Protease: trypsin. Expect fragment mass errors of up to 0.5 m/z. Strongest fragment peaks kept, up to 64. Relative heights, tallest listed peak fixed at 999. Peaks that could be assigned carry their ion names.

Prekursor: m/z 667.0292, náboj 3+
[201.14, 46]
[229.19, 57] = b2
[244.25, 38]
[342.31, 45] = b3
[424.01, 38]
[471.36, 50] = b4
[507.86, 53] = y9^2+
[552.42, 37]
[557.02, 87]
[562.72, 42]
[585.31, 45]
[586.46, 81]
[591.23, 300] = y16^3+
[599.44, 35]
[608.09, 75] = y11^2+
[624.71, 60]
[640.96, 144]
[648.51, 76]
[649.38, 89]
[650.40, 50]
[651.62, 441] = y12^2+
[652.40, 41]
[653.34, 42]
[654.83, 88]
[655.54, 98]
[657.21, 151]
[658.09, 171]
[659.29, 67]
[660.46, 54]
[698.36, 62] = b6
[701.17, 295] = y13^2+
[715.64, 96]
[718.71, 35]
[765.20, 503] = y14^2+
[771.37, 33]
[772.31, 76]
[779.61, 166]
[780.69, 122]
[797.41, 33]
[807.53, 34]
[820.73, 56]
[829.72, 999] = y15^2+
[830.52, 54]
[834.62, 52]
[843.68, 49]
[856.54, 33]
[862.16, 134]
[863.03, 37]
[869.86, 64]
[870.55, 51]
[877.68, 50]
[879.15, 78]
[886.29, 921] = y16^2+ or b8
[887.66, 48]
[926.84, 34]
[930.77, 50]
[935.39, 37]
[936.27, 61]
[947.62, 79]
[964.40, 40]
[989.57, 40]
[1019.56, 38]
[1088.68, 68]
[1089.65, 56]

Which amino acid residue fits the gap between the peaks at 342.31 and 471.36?
Here the gap is 129.05, a match for glutamate (E) with its residue mass of 129.04.

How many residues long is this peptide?
Residues: 18.

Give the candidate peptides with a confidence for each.
DLLEQVSTVVQKPSQEAK
How sure: confident, 99%

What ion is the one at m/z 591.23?
Ion: y16^3+. m/z: 591.23. Corresponds to the last 16 residues (LEQVSTVVQKPSQEAK), charge 3+.

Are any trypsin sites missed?
None.